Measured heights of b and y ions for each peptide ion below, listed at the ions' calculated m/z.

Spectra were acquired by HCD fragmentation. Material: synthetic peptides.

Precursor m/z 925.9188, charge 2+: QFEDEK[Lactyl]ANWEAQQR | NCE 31
175.119 100 y1
276.134 14 b2
303.178 54 y2
405.177 7 b3
431.236 12 y3
502.273 12 y4
631.316 9 y5
649.246 1 b5
675.286 5 b10 2+
788.355 5 y12 2+
817.395 10 y6
838.863 2 b13 2+
931.438 19 y7
1002.475 21 y8
1202.591 18 y9
1446.661 3 y11
1575.703 2 y12

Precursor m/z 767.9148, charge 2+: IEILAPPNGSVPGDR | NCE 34
175.119 16 y1
243.134 37 b2
356.218 21 b3
444.220 13 y4
449.723 6 y9 2+
469.302 4 b4
498.249 49 y10 2+
543.289 1 y5
630.321 1 y6
687.342 4 y7
801.385 3 y8
898.438 11 y9
995.490 100 y10
1066.528 20 y11
1179.612 9 y12
1292.696 2 y13

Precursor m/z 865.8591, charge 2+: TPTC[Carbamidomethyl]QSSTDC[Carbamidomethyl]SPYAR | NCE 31
175.119 64 y1
199.108 69 b2
246.156 8 y2
300.155 18 b3
409.219 7 y3
460.186 24 b4
506.272 49 y4
588.245 19 b5
593.304 23 y5
636.270 6 y11 2+
675.277 9 b6
716.285 10 y12 2+
753.335 68 y6
762.309 4 b7
766.809 4 y13 2+
815.335 48 y14 2+
863.356 1 b8
868.362 35 y7
969.409 45 y8
978.383 14 b9
1056.442 57 y9
1143.474 100 y10
1271.532 48 y11
1431.563 40 y12
1532.610 26 y13

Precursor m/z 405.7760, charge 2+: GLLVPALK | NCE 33
147.113 11 y1
171.113 21 b2
214.647 4 y4 2+
260.197 29 y2
284.197 10 b3
331.234 11 y3
428.287 100 y4
527.355 14 y5
640.439 12 y6

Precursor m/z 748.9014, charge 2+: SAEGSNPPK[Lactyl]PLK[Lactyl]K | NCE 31
147.113 12 y1
159.076 22 b2
288.119 7 b3
345.140 7 b4
347.229 10 y2
427.771 3 y6 2+
432.173 3 b5
460.313 2 y3
476.297 28 y7 2+
533.319 1 y8 2+
546.215 4 b6
557.366 46 y4
643.268 1 b7
757.482 4 y5
854.535 22 y6
940.437 6 b9
951.587 100 y7
1065.630 5 y8
1150.574 1 b11
1152.662 2 y9
1209.684 6 y10
1338.726 1 y11
1350.690 1 b12

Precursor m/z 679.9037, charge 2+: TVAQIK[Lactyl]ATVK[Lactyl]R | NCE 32
175.119 33 y1
201.123 76 b2
272.160 25 b3
375.235 13 y2
400.219 23 b4
423.756 7 y6 2+
443.256 1 b8 2+
474.303 15 y3
480.298 16 y7 2+
513.303 15 b5
544.327 2 y8 2+
575.351 30 y4
579.846 3 y9 2+
646.388 79 y5
713.419 3 b6
784.456 1 b7
846.504 100 y6
959.588 68 y7
984.572 1 b9
1087.647 21 y8
1158.684 41 y9
1257.753 1 y10

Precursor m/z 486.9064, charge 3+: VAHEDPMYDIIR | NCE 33
171.113 2 b2
175.119 38 y1
219.111 3 b4 2+
276.624 8 b5 2+
288.203 22 y2
308.172 11 b3
325.151 7 b6 2+
340.192 5 y5 2+
401.287 55 y3
437.214 10 b4
516.314 89 y4
552.241 50 b5
649.294 38 b6
679.377 100 y5
680.322 1 y11 2+
780.334 22 b7
810.418 6 y6
907.471 2 y7
1058.425 2 b9

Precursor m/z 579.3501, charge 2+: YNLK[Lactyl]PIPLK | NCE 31
147.113 43 y1
260.197 11 y2
278.114 67 b2
357.250 100 y3
384.255 3 y6 2+
391.198 29 b3
440.797 2 y7 2+
470.334 4 y4
497.818 1 y8 2+
567.386 64 y5
591.314 10 b4
688.366 2 b5
767.503 28 y6
801.451 5 b6
880.587 25 y7
994.630 9 y8

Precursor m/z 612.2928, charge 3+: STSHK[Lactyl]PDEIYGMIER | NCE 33
175.119 26 y1
189.087 4 b2
304.162 6 y2
384.689 3 y6 2+
413.190 7 b7 2+
417.246 16 y3
477.712 7 b8 2+
548.286 19 y4
605.308 100 y5
611.792 2 y10 2+
613.294 50 b5
768.371 99 y6
825.374 14 b7
881.455 12 y7
954.416 51 b8
1010.498 4 y8
1067.500 20 b9
1222.577 2 y10

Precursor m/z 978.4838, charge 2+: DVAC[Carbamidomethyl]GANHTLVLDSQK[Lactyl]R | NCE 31
175.119 50 y1
215.103 29 b2
286.140 24 b3
375.235 6 y2
503.192 6 b5
503.294 3 y3
590.326 100 y4
634.852 6 y10 2+
688.272 2 b7
705.353 41 y5
755.902 22 y13 2+
818.437 47 y6
917.505 16 y7
1030.589 13 y8
1131.637 22 y9
1268.696 9 y10
1510.797 6 y13

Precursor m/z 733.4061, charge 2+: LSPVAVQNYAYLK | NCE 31
147.113 37 y1
201.123 100 b2
260.197 11 y2
386.205 2 y6 2+
397.245 7 b4
423.260 23 y3
468.282 10 b5
494.297 14 y4
499.769 3 y8 2+
633.348 4 y11 2+
657.361 8 y5
771.404 6 y6
899.462 15 y7
998.531 22 y8
1043.552 2 b10
1069.568 19 y9
1265.689 3 y11
1319.699 1 b12

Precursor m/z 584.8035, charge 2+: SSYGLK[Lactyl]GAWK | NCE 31
147.113 30 y1
175.071 34 b2
331.187 2 y5 2+
333.192 29 y2
338.135 2 b3
387.729 4 y6 2+
395.156 9 b4
404.229 7 y3
416.240 2 y7 2+
461.251 51 y4
497.771 33 y8 2+
508.240 2 b5
541.287 5 y9 2+
661.367 44 y5
708.356 1 b6
774.451 23 y6
831.472 100 y7
836.415 1 b8
994.536 34 y8
1022.494 1 b9
1081.568 1 y9

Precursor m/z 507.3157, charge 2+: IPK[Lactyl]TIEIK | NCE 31
147.113 19 y1
211.144 3 b2
260.197 33 y2
313.200 1 b5 2+
389.239 1 y3
402.247 1 y6 2+
411.260 3 b3
450.774 100 y7 2+
502.324 2 y4
512.308 4 b4
603.371 8 y5
625.392 2 b5
754.435 12 b6
803.487 12 y6
867.519 1 b7
900.540 22 y7

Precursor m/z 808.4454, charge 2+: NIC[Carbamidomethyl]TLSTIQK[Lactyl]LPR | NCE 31
175.119 66 y1
228.134 36 b2
272.172 57 y2
385.256 16 y3
489.213 10 b4
585.372 8 y4
689.329 5 b6
713.430 44 y5
826.515 22 y6
927.562 11 y7
1014.594 100 y8
1031.519 2 b9
1127.678 20 y9
1228.726 37 y10
1231.635 2 b10